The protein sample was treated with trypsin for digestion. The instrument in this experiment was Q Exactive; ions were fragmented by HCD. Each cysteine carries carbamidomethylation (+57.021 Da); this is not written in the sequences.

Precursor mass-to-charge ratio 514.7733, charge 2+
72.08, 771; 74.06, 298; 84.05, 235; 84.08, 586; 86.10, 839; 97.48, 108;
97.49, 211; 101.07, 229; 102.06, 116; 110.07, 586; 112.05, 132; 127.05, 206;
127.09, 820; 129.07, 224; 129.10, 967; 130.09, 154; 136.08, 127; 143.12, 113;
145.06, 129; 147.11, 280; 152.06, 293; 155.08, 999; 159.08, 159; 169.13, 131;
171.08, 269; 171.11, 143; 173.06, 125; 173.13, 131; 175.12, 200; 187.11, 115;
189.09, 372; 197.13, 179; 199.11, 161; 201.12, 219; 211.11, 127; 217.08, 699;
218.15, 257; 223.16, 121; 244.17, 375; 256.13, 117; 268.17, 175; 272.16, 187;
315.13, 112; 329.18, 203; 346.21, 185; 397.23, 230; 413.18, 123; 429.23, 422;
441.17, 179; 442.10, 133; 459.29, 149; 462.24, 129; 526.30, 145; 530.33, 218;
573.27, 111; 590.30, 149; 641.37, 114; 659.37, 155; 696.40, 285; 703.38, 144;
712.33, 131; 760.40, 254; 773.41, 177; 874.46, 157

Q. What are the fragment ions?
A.
b2 155.08
y1-H2O 129.10
imm. L/I 86.10
a2 127.09
imm. K-NH3 84.08
imm. T 74.06
y1 147.11
y2 218.15
imm. E-H2O 84.05
imm. Q 101.07
y2-NH3 201.12
y5 530.33
y3-NH3 329.18
y3 346.21
y7 773.41
y8 874.46
y6 659.37
y1-NH3 130.09
y4 459.29
b3 256.13
imm. E 102.06
internal NEA 315.13

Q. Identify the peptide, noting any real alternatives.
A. GPTNEALQAK
How sure: 99%
Other contenders: none

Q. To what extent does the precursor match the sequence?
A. Calculation gives m/z 514.7722, hence an error of +2.2 ppm.

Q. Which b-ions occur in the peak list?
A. b2 and b3.